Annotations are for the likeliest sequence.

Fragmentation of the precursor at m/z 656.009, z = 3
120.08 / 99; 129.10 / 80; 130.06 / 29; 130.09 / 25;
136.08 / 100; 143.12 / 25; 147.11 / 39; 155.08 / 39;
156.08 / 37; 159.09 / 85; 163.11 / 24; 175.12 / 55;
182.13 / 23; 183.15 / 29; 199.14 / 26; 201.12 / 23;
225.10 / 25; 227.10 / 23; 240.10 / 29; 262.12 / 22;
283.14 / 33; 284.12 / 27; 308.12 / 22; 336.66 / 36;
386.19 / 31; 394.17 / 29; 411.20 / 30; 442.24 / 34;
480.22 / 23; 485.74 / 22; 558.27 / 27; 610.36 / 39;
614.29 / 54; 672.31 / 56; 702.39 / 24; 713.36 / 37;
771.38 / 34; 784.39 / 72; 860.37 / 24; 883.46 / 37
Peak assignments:
120.08 imm(F)
129.10 y1-H2O
130.09 y1-NH3
147.11 y1
155.08 b1
262.12 int(FN)
283.14 b2
394.17 b3-NH3
411.20 b3
442.24 y4
558.27 b4
614.29 y6
672.31 b5
713.36 y7
771.38 b6
784.39 y8
883.46 y9
Shortlist:
  [+26.0157]-QQQFNVQALVAVGDHASK - fairly confident
Mods: an acetaldehyde adduct on the N-terminus; Monoisotopic mass: 1965.0068 Da; Intensity explained: 49%; Protein match: Aspartate--tRNA ligase, cytoplasmic (DARS1, P14868); Residues: 82-99; Precursor neutral mass: 1965.005 Da; Residues whose order the peaks leave open: Q7-L9, G13-D14, H15-S17

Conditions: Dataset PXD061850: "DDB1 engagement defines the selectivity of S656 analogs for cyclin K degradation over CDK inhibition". Sample source (organism): Homo sapiens. Conditions of this sample: strain: OCI-AML5; material: cells. Protease used: trypsin. The mass spectrometer used was Q Exactive HF, with HCD as the fragmentation method.